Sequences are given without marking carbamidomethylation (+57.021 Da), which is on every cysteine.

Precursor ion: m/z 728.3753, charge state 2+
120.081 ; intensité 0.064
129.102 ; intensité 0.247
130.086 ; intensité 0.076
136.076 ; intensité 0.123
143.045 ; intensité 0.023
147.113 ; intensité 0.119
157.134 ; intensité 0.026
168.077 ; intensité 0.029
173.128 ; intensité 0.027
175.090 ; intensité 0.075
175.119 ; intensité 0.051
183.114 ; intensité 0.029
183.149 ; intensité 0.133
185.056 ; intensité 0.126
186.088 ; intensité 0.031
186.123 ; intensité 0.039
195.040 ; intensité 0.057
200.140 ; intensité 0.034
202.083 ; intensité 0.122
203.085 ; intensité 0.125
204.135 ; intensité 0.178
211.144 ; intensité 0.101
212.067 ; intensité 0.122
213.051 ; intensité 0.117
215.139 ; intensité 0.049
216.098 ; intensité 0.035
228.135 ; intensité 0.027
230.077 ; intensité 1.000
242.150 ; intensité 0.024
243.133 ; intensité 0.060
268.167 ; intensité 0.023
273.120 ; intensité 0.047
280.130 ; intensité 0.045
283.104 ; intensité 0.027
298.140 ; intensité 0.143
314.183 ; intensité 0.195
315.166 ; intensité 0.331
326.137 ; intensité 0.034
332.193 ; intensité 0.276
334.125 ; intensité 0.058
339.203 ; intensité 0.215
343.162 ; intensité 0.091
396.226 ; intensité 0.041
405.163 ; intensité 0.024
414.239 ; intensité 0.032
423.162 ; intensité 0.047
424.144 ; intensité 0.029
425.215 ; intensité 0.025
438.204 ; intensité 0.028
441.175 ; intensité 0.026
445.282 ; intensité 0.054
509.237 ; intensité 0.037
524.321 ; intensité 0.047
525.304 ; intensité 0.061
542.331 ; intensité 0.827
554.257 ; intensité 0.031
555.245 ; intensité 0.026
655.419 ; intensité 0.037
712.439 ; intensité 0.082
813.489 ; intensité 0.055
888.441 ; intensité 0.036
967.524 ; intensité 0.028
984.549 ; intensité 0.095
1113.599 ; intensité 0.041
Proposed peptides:
1. DNIEGNTGLPIQGK (prob. 99%)
Elemental formula: C61H102N18O23 | Monoisotopic mass: 1454.7365 Da | Precursor error: -0.3 ppm | Bond coverage: 11 of 13 | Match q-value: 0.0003 | Species: Treponema denticola | Precursor neutral mass: 1454.736 Da | Order not shown by the fragments: D1-N2, G5-N6
Interpreted peaks: 129.102 is y1-H2O | 130.086 is y1-NH3 | 147.113 is y1 | 183.149 is internal LP-CO | 186.088 is internal QG | 186.123 is y2-H2O | 200.140 is internal NI-CO | 202.083 is a2 | 204.135 is y2 | 211.144 is internal LP | 212.067 is b2-H2O | 213.051 is b2-NH3 | 215.139 is internal IE-CO | 216.098 is internal NT | 228.135 is internal NI | 230.077 is b2 | 242.150 is internal IQ | 243.133 is internal IE | 268.167 is internal GLP | 273.120 is internal GNT | 314.183 is y3-H2O | 315.166 is a3 | 326.137 is b3-NH3 | 332.193 is y3 | 339.203 is internal PIQ | 343.162 is b3 | 396.226 is internal PIQG | 445.282 is y4 | 525.304 is y5-NH3 | 542.331 is y5 | 655.419 is y6 | 712.439 is y7 | 813.489 is y8 | 967.524 is y10-NH3 | 984.549 is y10 | 1113.599 is y11

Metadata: The sample was obtained from Treponema denticola ATCC 35405. Conditions of this sample: strain: ATCC 35405. Proteins were digested with trypsin. For these measurements the instrument was Q Exactive and fragmentation was done by HCD.